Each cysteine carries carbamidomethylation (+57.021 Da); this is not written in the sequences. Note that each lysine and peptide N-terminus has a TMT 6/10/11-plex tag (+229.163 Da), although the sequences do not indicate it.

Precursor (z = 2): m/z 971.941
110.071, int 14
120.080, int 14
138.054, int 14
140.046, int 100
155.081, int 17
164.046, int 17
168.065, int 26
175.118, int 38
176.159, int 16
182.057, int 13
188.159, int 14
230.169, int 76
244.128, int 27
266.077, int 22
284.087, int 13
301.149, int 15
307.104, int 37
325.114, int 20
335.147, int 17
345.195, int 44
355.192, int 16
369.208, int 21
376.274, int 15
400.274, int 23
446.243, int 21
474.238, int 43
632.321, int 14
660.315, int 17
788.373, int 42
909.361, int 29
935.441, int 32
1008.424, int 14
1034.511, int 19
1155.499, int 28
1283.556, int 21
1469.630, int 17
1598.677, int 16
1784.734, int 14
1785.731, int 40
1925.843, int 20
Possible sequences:
#1 DEWQFVSQMNNCR | 99%
Molecular formula: C79[13C]4H124N23[15N]O26S2 | Calculated mass: 1941.8665 Da | Intensity explained: 49% | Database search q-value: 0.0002 | Source protein: BTB domain-containing protein (NEMVEDRAFT_v1g161461, A7RQ26) | Order not shown by the fragments: S7-N11
Assignments:
  120.08 imm F
  175.12 y1
  230.17 tag ion
  335.15 y2
  345.20 b1
  446.24 a2
  474.24 b2
  632.32 a3
  660.32 b3
  788.37 b4
  909.36 y7
  935.44 b5
  1008.42 y8
  1034.51 b6
  1155.50 y9
  1283.56 y10
  1469.63 y11
  1598.68 y12

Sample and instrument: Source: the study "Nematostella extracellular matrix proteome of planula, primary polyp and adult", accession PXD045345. The sample comes from Nematostella vectensis. Cleavage enzyme: trypsin. Instrument used: Q Exactive.